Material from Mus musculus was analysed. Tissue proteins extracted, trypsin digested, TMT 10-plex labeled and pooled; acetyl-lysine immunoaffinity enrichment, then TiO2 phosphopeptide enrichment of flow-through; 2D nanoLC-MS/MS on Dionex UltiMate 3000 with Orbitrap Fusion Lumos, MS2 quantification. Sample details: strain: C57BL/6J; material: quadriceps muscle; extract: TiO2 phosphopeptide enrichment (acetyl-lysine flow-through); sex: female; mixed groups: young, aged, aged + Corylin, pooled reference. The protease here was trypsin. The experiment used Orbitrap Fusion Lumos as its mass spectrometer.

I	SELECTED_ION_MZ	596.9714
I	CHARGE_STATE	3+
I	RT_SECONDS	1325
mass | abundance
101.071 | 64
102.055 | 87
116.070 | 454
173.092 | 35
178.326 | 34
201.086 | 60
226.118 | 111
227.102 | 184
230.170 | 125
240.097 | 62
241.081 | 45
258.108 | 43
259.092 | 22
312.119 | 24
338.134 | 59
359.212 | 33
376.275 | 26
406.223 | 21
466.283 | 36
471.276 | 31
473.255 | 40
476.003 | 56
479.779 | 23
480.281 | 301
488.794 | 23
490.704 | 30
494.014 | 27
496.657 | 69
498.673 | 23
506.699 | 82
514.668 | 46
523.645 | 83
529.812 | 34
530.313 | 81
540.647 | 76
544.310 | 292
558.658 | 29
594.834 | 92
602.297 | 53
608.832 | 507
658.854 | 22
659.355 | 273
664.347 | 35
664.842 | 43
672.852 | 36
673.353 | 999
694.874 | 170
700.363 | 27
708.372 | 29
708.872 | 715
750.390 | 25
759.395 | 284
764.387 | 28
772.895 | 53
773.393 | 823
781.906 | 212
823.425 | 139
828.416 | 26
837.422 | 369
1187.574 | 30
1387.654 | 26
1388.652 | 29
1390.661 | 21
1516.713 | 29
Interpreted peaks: 116.070 (y1 +P); 359.212 (b1 +(tmt)-Q(deam)); 473.255 (b2 +N); 602.297 (b3 +E); 480.281 (b4++ +K(tmt)); 544.310 (b5++ +Q); 608.832 (b6++ +E); 673.353 (b7++ +E); 708.872 (b8++ +A); 773.393 (b9++ +E); 837.422 (b10++ +Q); 226.118 (y2-H2O); 227.102 (y2-NH3); 471.276 (b4-H2O++); 664.347 (b7-H2O++); 664.842 (b7-NH3++); 700.363 (b8-NH3++); 764.387 (b9-H2O++); 828.416 (b10-H2O++); 173.092 (int(EA-CO)); 201.086 (int(EA)); 240.097 (int(QE-H2O)); 241.081 (int(EE-H2O)); 258.108 (int(QE)); 259.092 (int(EE)); 101.071 (Imm-Q); 102.055 (Imm-E); 230.170 (intact tag)
Best match: (tmt)-Q(deam)NEK(tmt)QEEAEQP
Probability correct: 0.95
Alternatives: (tmt)-QN(deam)EK(tmt)QEEAEQP, 0.05
Molecular formula: C69[13C]8H123N17[15N]2O29
Precursor error: -1.1 ppm
Cleavages seen: 10 of 10
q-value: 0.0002
Taxon: Mus musculus
Neutral mass: 1787.892 Da
Residues whose order the peaks leave open: none